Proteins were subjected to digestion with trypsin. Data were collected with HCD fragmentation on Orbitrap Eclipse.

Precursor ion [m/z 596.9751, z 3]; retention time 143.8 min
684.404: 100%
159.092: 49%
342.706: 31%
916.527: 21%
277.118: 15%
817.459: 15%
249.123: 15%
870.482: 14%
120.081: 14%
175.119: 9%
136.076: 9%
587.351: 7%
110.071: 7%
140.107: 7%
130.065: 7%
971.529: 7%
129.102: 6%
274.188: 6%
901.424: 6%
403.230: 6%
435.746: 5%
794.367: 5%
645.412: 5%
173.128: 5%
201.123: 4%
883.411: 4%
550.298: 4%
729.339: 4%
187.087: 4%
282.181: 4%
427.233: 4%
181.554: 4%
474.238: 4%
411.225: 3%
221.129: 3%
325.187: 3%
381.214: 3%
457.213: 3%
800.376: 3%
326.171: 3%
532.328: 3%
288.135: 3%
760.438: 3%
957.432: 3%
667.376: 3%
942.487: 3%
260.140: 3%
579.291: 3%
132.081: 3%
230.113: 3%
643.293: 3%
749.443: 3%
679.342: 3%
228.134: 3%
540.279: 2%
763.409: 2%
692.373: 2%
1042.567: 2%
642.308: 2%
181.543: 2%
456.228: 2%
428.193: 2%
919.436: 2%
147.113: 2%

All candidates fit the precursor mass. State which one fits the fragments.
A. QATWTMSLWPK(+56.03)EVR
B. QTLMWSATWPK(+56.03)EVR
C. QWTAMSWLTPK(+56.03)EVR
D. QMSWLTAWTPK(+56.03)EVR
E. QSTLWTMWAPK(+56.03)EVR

The answer is B. b and y ions matched to peaks: 9 for A, 13 for B, 6 for C, 8 for D and 6 for E.

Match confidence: 0.90
Ion assignments:
684.404 → y5
159.092 → Imm-W
342.706 → y5++
870.482 → y6
175.119 → y1
587.351 → y4
971.529 → y7
274.188 → y2
901.424 → b8-H2O
403.230 → y3
435.746 → y6++
729.339 → b6-H2O
282.181 → PK(+56.03) internal
427.233 → y6-NH3++
474.238 → b4
411.225 → PK(+56.03)E internal
325.187 → b3-H2O
457.213 → b4-NH3
800.376 → b7-H2O
326.171 → b3-NH3
288.135 → TW internal
667.376 → y5-NH3
260.140 → TW-CO internal
230.113 → b2
643.293 → b5-NH3
1042.567 → y8
642.308 → b5-H2O
456.228 → b4-H2O
919.436 → b8